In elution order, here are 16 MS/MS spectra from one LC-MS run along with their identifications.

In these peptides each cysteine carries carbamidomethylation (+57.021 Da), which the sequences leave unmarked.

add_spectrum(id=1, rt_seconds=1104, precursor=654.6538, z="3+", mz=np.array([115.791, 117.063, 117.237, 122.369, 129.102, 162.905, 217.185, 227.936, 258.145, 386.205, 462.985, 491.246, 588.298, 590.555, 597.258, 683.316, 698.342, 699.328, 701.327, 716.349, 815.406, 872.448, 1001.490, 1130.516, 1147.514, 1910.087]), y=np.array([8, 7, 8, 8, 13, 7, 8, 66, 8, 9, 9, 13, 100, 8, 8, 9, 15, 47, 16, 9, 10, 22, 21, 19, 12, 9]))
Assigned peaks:
491.246,y4
588.298,y5 +P
716.349,y6 +Q
872.448,y8 +GV
1001.490,y9 +E
1130.516,y10 +E
1147.514,b11
129.102,y1-H2O
258.145,y2-NH3
386.205,y3-H2O
698.342,y6-H2O
699.328,y6-NH3
701.327,b7-H2O
Best candidate: QKSNSSSLEEGVQPSEQK 90%
Matched intensity: 65%; Precursor neutral mass: 1960.940 Da

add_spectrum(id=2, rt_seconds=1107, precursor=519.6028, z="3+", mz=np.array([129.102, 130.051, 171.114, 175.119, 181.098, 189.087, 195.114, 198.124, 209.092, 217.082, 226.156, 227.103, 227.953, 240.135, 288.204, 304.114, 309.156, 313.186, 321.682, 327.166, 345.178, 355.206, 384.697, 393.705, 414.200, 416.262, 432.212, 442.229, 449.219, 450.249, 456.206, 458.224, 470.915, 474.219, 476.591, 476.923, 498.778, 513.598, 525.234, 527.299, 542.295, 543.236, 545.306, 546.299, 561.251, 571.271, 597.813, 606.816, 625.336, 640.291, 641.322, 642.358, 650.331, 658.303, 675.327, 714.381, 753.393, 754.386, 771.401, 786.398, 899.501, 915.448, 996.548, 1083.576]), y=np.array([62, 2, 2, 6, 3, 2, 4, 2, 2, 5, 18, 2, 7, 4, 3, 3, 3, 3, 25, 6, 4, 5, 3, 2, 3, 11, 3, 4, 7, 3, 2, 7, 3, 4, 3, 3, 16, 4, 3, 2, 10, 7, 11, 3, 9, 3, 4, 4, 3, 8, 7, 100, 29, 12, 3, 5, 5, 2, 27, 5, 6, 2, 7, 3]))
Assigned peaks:
175.119,y1 +R
288.204,y2 +L
416.262,y3 +Q
545.306,y4 +E
642.358,y5 +P
321.682,y5(2+)
771.401,y6 +E
899.501,y7 +K
450.249,y7(2+)
996.548,y8 +P
498.778,y8(2+)
1083.576,y9 +S
542.295,y9(2+)
606.816,y10(2+) +E
650.331,y11(2+) +S
714.381,y12(2+) +K
476.591,y12(3+)
130.051,b1 +(ac)-S
345.178,b3 +KS
474.219,b4 +E
561.251,b5 +S
658.303,b6 +P
786.398,b7 +K
393.705,b7(2+)
915.448,b8 +E
458.224,b8(2+)
571.271,b10(2+) +PE
527.299,y4-H2O
625.336,y5-NH3
753.393,y6-H2O
754.386,y6-NH3
597.813,y10-H2O(2+)
641.322,y11-H2O(2+)
240.135,b2-H2O
327.166,b3-H2O
456.206,b4-H2O
543.236,b5-H2O
640.291,b6-H2O
384.697,b7-H2O(2+)
449.219,b8-H2O(2+)
513.598,precursor-H2O(3+)
189.087,internal-SE-CO
209.092,internal-EP-H2O
217.082,internal-SE
226.156,internal-PK
227.103,internal-EP
304.114,internal-SES
313.186,internal-SPK
432.212,internal-KSES
442.229,internal-ESPK
476.923,y12(3+) M+1
Best candidate: (ac)-SKSESPKEPEQLR 99%
Matched intensity: 81%; Precursor neutral mass: 1555.787 Da

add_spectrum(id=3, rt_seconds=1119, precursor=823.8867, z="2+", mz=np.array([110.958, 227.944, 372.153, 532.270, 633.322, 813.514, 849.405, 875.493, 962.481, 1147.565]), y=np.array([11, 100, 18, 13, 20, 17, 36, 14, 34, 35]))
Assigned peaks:
532.270,y6
633.322,y7 +T
849.405,y9 +SE
962.481,y10 +L
1147.565,y12 +GQ
372.153,b5
Best candidate: GAAGDQGQLSETGDAAAK 90%
Matched intensity: 53%; Precursor neutral mass: 1645.759 Da

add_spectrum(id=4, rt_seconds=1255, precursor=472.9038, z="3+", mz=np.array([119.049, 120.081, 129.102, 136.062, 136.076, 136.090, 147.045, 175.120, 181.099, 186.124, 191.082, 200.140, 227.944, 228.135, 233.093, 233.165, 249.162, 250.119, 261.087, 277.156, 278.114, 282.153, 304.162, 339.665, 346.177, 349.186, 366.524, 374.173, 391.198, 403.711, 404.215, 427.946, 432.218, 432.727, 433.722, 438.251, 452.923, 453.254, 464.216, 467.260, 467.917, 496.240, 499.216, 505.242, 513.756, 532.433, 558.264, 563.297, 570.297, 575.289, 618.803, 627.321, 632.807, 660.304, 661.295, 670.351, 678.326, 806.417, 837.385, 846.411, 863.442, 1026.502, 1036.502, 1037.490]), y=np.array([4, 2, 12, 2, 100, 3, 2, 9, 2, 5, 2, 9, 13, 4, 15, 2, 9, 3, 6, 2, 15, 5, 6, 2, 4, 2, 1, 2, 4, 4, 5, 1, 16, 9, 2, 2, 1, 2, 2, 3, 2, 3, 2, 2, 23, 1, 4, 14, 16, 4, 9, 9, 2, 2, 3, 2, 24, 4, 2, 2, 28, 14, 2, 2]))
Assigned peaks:
175.120,y1 +R
304.162,y2 +E
563.297,y4 +MK
282.153,y4(2+)
678.326,y5 +D
339.665,y5(2+)
806.417,y6 +K
403.711,y6(2+)
863.442,y7 +G
432.218,y7(2+)
1026.502,y8 +Y
513.756,y8(2+)
570.297,y9(2+) +L
627.321,y10(2+) +N
278.114,b2 +YN
391.198,b3 +L
661.295,y5-NH3
846.411,y7-NH3
505.242,y8-NH3(2+)
618.803,y10-NH3(2+)
261.087,b2-NH3
374.173,b3-NH3
837.385,b7-NH3
250.119,a2
186.124,internal-GK
200.140,internal-NL-CO
228.135,internal-NL
249.162,internal-LY-CO
277.156,internal-LY
349.186,internal-YGK
464.216,internal-YGKD
136.076,imm. Y
Best candidate: YNLYGKDMKER 99%
Matched intensity: 75%; Precursor neutral mass: 1415.690 Da

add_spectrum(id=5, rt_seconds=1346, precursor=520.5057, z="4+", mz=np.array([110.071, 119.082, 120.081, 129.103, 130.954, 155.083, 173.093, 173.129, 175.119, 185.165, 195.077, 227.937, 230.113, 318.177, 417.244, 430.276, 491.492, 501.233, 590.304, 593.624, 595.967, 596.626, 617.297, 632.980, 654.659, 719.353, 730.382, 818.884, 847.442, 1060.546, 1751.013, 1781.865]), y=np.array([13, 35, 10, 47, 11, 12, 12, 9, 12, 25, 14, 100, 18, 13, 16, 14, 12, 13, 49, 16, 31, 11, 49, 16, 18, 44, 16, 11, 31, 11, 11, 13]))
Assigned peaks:
175.119,y1 +R
430.276,y4 +AAI
590.304,y5 +C
719.353,y6 +E
847.442,y7 +K
593.624,y14(3+)
617.297,y15(3+) +A
230.113,b2 +TQ
Best candidate: TQAEEREM(ox)IQKECAAIR 90%
Matched intensity: 33%; Precursor neutral mass: 2077.994 Da

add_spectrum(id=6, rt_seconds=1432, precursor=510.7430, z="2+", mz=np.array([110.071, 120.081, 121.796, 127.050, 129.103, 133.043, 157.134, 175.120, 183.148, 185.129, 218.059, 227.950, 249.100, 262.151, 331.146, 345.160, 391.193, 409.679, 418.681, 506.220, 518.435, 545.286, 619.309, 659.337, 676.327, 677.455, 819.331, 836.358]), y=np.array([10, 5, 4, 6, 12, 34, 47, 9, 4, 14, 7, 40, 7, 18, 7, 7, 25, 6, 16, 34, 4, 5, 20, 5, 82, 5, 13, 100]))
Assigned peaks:
175.120,y1 +R
262.151,y2 +S
391.193,y3 +E
506.220,y4 +D
619.309,y5 +L
676.327,y6 +G
836.358,y7 +C
418.681,y7(2+)
185.129,b2 +AL
345.160,b3 +C
819.331,y7-NH3
409.679,y7-H2O(2+)
157.134,a2
218.059,internal-CG
331.146,internal-LCG
133.043,imm. C(cam)
Best candidate: ALCGLDESR 99%
Matched intensity: 80%; Precursor neutral mass: 1019.471 Da

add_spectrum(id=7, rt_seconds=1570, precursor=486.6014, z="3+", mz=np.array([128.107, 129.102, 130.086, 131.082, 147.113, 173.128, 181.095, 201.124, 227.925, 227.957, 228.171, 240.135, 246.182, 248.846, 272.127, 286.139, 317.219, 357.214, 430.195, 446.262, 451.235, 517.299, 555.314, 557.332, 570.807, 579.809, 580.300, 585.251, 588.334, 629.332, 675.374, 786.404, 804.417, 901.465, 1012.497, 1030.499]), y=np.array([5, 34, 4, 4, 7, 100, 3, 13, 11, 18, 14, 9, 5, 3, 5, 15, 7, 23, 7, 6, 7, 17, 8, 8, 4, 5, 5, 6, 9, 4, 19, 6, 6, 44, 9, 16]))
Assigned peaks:
147.113,y1 +K
246.182,y2 +V
317.219,y3 +A
446.262,y4 +E
517.299,y5 +A
588.334,y6 +A
675.374,y7 +S
804.417,y8 +E
901.465,y9 +P
451.235,y9(2+)
1030.499,y10 +E
579.809,y11(2+) +K
629.332,y12(2+) +V
201.124,b2 +SI
557.332,b5 +VKE
129.102,y1-H2O
130.086,y1-NH3
228.171,y2-H2O
786.404,y8-H2O
1012.497,y10-H2O
570.807,y11-H2O(2+)
173.128,a2
272.127,internal-AAE
357.214,internal-VKE
585.251,internal-PESAAE
Best candidate: SIVKEPESAAEAVK 99%
Matched intensity: 81%; Precursor neutral mass: 1456.782 Da

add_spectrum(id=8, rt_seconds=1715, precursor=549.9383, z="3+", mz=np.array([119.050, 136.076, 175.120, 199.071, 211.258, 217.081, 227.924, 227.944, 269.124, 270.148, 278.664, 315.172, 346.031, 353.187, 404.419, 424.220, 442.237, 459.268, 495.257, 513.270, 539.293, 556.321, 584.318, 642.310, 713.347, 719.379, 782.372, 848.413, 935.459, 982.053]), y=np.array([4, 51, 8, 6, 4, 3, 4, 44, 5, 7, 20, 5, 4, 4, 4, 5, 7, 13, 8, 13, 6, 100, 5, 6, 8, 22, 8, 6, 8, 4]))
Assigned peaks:
175.120,y1 +R
459.268,y4 +NGI
556.321,y5 +P
278.664,y5(2+)
719.379,y6 +Y
848.413,y7 +E
935.459,y8 +S
270.148,b3 +APT
442.237,b5 +AT
513.270,b6 +A
713.347,b8 +AE
539.293,y5-NH3
424.220,b5-H2O
495.257,b6-H2O
782.372,b9-H2O
199.071,internal-ES-H2O
217.081,internal-ES
269.124,internal-PNG
136.076,imm. Y
Best candidate: APTATAAESEYPNGIR 99%
Matched intensity: 78%; Precursor neutral mass: 1646.793 Da

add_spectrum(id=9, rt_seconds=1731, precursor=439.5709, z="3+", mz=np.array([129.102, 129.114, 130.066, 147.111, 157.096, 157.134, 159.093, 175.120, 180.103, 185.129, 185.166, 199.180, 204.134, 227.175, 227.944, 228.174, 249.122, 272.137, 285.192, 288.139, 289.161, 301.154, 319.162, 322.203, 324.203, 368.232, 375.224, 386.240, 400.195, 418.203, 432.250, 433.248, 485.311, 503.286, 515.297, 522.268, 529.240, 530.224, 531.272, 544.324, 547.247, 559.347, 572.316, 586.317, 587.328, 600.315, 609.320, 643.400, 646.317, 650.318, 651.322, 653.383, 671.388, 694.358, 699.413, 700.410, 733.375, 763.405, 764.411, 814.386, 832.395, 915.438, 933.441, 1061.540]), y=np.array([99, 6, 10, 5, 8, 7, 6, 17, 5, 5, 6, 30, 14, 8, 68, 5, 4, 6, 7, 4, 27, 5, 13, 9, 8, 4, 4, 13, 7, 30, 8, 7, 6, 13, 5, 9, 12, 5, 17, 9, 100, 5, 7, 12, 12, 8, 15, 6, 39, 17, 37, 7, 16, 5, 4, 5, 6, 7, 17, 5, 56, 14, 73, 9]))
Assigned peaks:
175.120,y1 +R
289.161,y2 +N
418.203,y3 +E
547.247,y4 +E
646.317,y5 +V
832.395,y6 +W
933.441,y7 +T
1061.540,y8 +K
531.272,y8(2+)
609.320,y10(2+) +GV
157.096,b2 +VG
485.311,b5 +VKT
671.388,b6 +W
272.137,y2-NH3
400.195,y3-H2O
529.240,y4-H2O
530.224,y4-NH3
814.386,y6-H2O
915.438,y7-H2O
522.268,y8-H2O(2+)
600.315,y10-H2O(2+)
653.383,b6-H2O
129.102,a2
228.174,a3
285.192,internal-GVK
386.240,internal-GVKT
515.297,internal-VKTW
129.114,imm. R
159.093,imm. W
Best candidate: VGVKTWVEENR 99%
Matched intensity: 62%; Precursor neutral mass: 1315.691 Da

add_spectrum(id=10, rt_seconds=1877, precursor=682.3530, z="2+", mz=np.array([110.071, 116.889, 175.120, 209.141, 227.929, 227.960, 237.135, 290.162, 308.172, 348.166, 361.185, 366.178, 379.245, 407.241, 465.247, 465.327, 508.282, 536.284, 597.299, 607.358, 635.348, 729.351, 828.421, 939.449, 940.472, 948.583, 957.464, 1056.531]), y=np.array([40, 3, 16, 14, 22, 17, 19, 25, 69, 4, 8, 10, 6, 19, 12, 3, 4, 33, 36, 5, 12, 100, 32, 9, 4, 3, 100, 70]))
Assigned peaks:
175.120,y1 +R
361.185,y3 +AD
729.351,y7
828.421,y8 +V
957.464,y9 +E
1056.531,y10 +V
597.299,y11(2+) +H
308.172,b3 +GIH
407.241,b4 +V
536.284,b5 +E
635.348,b6 +V
939.449,y9-H2O
290.162,b3-H2O
379.245,a4
607.358,a6
209.141,internal-HV-CO
237.135,internal-HV
348.166,internal-HVE-H2O
366.178,internal-HVE
465.247,internal-HVEV
110.071,imm. H
Best candidate: GIHVEVPAAEADR 99%
Matched intensity: 92%; Precursor neutral mass: 1362.691 Da

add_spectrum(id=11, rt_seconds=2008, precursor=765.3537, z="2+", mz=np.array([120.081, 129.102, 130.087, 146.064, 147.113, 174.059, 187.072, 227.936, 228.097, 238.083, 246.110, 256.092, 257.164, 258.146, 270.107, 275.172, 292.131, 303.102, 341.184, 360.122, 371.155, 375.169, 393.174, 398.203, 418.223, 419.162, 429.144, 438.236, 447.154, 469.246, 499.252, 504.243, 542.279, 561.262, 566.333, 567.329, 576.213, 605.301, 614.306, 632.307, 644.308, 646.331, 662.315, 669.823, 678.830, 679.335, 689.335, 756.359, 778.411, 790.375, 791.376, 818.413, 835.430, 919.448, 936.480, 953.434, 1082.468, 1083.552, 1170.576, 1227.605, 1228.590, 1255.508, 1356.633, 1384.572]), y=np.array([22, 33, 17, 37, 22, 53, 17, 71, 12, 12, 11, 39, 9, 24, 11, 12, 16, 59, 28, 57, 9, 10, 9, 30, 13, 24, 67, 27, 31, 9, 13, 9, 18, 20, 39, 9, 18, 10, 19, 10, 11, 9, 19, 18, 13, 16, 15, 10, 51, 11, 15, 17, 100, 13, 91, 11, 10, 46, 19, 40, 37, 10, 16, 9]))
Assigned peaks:
147.113,y1 +K
275.172,y2 +Q
438.236,y3 +Y
566.333,y4 +K
778.411,y6 +PD
835.430,y7 +G
418.223,y7(2+)
936.480,y8 +T
1083.552,y9 +F
542.279,y9(2+)
1170.576,y10 +S
1227.605,y11 +G
614.306,y11(2+)
1356.633,y12 +E
678.830,y12(2+)
174.059,b1 +(ac)-M
303.102,b2 +E
360.122,b3 +G
447.154,b4 +S
129.102,y1-H2O
130.087,y1-NH3
257.164,y2-H2O
258.146,y2-NH3
818.413,y7-NH3
919.448,y8-NH3
605.301,y11-H2O(2+)
669.823,y12-H2O(2+)
429.144,b4-H2O
576.213,b5-H2O
146.064,a1
419.162,a4
187.072,internal-EG
270.107,internal-GPD
292.131,internal-YQ
341.184,internal-PDK
371.155,internal-TGPD
398.203,internal-GPDK
504.243,internal-PDKY
632.307,internal-PDKYQ
120.081,imm. F
679.335,y12(2+) M+1
Best candidate: (ac)-MEGSFTGPDKYQK 99%
Matched intensity: 76%; Precursor neutral mass: 1528.693 Da

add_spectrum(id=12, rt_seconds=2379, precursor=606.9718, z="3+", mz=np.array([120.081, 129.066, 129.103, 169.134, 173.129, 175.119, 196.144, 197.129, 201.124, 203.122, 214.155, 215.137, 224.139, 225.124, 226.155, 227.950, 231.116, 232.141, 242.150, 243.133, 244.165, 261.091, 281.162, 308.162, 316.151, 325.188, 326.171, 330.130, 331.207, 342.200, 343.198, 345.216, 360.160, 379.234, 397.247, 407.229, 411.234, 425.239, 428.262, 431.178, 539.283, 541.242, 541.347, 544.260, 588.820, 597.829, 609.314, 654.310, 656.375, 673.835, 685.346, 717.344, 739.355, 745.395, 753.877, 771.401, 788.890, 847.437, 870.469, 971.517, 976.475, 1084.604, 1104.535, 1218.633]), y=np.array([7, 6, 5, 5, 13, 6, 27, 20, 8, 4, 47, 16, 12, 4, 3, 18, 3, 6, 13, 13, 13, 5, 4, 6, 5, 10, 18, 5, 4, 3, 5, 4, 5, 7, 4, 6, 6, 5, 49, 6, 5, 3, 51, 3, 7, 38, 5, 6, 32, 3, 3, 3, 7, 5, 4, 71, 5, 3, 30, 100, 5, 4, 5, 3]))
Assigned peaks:
244.165,y2 +PK
345.216,y3 +T
847.437,y7
976.475,y8 +E
1104.535,y9 +Q
609.314,y10(2+) +L
673.835,y11(2+) +E
739.355,y12(2+) +M
788.890,y13(2+) +V
243.133,b2 +LE
342.200,b3 +V
129.103,y1-H2O
226.155,y2-H2O
544.260,y9-NH3(2+)
225.124,b2-H2O
215.137,a2
Best candidate: LEVMELQECVDKTPK 90%
Matched intensity: 12%; Precursor neutral mass: 1817.894 Da

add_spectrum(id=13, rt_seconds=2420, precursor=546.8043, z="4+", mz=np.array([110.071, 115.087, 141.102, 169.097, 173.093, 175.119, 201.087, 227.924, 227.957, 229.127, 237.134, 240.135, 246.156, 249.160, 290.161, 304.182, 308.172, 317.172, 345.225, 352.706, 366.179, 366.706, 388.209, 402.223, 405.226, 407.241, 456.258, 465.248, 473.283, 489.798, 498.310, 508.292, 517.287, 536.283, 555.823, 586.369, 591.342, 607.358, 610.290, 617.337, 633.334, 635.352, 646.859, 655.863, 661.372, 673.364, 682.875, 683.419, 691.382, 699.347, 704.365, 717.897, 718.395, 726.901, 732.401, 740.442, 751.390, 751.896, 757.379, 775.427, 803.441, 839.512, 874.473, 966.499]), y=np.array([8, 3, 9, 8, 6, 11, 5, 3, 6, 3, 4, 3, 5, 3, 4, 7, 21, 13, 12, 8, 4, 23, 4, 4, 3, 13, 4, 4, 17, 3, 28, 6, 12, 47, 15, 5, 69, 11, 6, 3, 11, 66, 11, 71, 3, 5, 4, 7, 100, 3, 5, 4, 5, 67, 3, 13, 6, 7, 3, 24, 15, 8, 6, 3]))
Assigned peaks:
175.119,y1 +R
246.156,y2 +A
345.225,y3 +V
473.283,y4 +Q
586.369,y5 +L
683.419,y6 +P
740.442,y7 +G
839.512,y8 +V
498.310,y9(2+) +R
555.823,y10(2+) +D
591.342,y11(2+) +A
655.863,y12(2+) +E
691.382,y13(2+) +A
726.901,y14(2+) +A
775.427,y15(2+) +P
517.287,y15(3+)
308.172,b3 +GIH
407.241,b4 +V
536.283,b5 +E
635.352,b6 +V
732.401,b7 +P
366.706,b7(2+)
803.441,b8 +A
402.223,b8(2+)
874.473,b9 +A
751.390,b15(2+)
229.127,y2-NH3
456.258,y4-NH3
489.798,y9-NH3(2+)
646.859,y12-H2O(2+)
717.897,y14-H2O(2+)
290.161,b3-H2O
617.337,b6-H2O
508.292,a5
607.358,a6
141.102,internal-PA-CO
169.097,internal-PA
173.093,internal-AE-CO
201.087,internal-AE
237.134,internal-HV
240.135,internal-PAA
366.179,internal-HVE
465.248,internal-HVEV
110.071,imm. H
718.395,y14-H2O(2+) M+1
751.896,b15(2+) M+1
Best candidate: GIHVEVPAAEADRVGPLQVAR 99%
Matched intensity: 89%; Precursor neutral mass: 2183.188 Da

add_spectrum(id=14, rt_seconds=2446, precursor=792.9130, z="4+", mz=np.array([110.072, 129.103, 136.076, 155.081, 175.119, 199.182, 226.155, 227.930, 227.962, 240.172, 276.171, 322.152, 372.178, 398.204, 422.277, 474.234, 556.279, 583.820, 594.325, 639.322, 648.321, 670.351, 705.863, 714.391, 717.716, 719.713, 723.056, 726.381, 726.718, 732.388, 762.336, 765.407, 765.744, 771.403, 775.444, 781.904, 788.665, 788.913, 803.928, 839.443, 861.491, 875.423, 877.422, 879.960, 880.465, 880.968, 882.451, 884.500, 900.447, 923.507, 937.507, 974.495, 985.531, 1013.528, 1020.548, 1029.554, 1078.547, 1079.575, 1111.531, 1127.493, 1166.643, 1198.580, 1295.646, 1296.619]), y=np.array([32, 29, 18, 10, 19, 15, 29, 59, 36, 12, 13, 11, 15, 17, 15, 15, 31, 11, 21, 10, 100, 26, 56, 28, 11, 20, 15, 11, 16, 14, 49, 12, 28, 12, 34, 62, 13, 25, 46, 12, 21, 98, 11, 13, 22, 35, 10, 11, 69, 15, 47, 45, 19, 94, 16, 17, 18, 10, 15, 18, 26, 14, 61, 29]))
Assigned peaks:
175.119,y1 +R
474.234,y4 +PSD
762.336,y7 +NSS
875.423,y8 +L
974.495,y9 +V
1111.531,y10 +H
556.279,y10(2+)
1198.580,y11 +S
1295.646,y12 +P
648.321,y12(2+)
781.904,y15(2+) +PGI
879.960,y17(2+) +PV
1078.547,y21(2+)
670.351,b6
771.403,b7 +T
900.447,b8 +E
1013.528,b9 +L
705.863,b13(2+)
803.928,b15(2+) +PV
880.968,b17(2+) +PG
937.507,b18(2+) +I
1029.554,b20(2+) +PS
732.388,b21(3+) +H
765.407,b22(3+) +V
639.322,y12-H2O(2+)
1020.548,b20-H2O(2+)
985.531,a9
788.665,precursor-NH3(4+)
155.081,internal-PG
226.155,internal-PK
322.152,internal-PSH
398.204,internal-PKGD
594.325,internal-PKGDPV
110.072,imm. H
765.744,b22(3+) M+1
788.913,precursor-NH3(4+) M+1
880.465,y17(2+) M+1
Best candidate: AREEAITELPKGDPVPGIPSHVLNSSPSDR 99%
Matched intensity: 70%; Precursor neutral mass: 3167.623 Da

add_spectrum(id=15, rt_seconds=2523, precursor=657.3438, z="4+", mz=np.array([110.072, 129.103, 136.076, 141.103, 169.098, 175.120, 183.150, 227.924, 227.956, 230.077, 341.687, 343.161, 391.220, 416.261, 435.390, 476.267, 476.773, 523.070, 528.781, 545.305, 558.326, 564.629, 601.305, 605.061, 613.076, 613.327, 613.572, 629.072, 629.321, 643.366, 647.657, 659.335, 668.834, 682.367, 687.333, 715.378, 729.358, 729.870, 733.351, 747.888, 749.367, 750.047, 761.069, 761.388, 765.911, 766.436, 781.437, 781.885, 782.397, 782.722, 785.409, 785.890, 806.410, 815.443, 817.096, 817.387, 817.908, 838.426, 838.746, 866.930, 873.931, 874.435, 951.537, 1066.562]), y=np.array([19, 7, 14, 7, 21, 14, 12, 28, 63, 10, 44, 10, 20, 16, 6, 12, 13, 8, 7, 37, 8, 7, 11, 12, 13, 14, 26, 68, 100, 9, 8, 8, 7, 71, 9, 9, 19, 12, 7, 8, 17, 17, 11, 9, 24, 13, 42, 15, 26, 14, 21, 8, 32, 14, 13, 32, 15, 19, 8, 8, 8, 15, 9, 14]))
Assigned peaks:
175.120,y1 +R
416.261,y3 +IQ
545.305,y4 +E
682.367,y5 +H
341.687,y5(2+)
781.437,y6 +V
391.220,y6(2+)
951.537,y8 +AV
476.267,y8(2+)
1066.562,y9 +D
729.358,y12(2+) +PYM
749.367,y18(3+)
782.397,y19(3+) +V
629.072,y21(4+) +PA
715.378,b12(2+)
838.426,b14(2+) +MD
873.931,b15(2+) +A
183.150,a2
110.072,imm. H
136.076,imm. Y
476.773,y8(2+) M+1
629.321,y21(4+) M+1
874.435,b15(2+) M+1
Best candidate: IPAVKDRLEM(ox)PYMDAVVHEIQR 98%
Matched intensity: 52%; Precursor neutral mass: 2625.346 Da

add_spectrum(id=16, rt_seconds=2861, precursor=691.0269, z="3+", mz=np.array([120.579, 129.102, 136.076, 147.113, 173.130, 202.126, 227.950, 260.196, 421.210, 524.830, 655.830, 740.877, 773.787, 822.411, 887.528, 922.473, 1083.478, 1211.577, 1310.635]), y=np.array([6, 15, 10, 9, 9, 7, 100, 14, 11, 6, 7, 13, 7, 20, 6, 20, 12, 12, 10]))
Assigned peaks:
147.113,y1 +K
260.196,y2 +L
1083.478,y9
1211.577,y10 +K
1310.635,y11 +V
655.830,y11(2+)
740.877,y13(2+) +GI
822.411,y14(2+) +Y
922.473,y16(2+) +SL
129.102,y1-H2O
421.210,internal-SLYG
136.076,imm. Y
Best candidate: AGVSLYGIVKDSEDVYDLK 90%
Matched intensity: 53%; Precursor neutral mass: 2070.059 Da

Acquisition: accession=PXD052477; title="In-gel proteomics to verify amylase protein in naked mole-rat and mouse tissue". The study covers Mus musculus and Heterocephalus glaber. Recorded for this sample: extract: in-gel tryptic digest. Proteins were proteolysed with trypsin. MS/MS on Orbitrap Exploris 480, fragmentation by HCD.